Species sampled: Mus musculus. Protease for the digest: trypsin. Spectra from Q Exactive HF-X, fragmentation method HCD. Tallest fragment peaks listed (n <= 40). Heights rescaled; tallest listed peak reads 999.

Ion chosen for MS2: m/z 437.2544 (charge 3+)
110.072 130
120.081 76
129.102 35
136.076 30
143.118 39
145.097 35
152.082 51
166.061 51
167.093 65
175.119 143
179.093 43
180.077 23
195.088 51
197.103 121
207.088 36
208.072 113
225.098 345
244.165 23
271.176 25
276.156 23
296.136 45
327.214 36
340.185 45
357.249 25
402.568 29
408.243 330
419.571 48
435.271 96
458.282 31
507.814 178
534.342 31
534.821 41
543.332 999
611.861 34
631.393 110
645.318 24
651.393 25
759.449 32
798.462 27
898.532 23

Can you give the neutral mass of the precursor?
1308.741 Da, obtained as 3 × (m/z − 1.00728).

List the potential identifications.
SHAVRQPVFLR 99%

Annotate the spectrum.
imm H 110.072, imm F 120.081, y1 175.119, a2 197.103, b2-18 207.088, b2 225.098, y2-17 271.176, b5(2+) 276.156, b3 296.136, int. AVR 327.214, b6(2+) 340.185, y10(3+) 408.243, y3 435.271, y7(2+) 458.282, y8(2+) 507.814, y4 534.342, y9-17(2+) 534.821, y9(2+) 543.332, y10(2+) 611.861, y5 631.393, y6 759.449, y7-17 898.532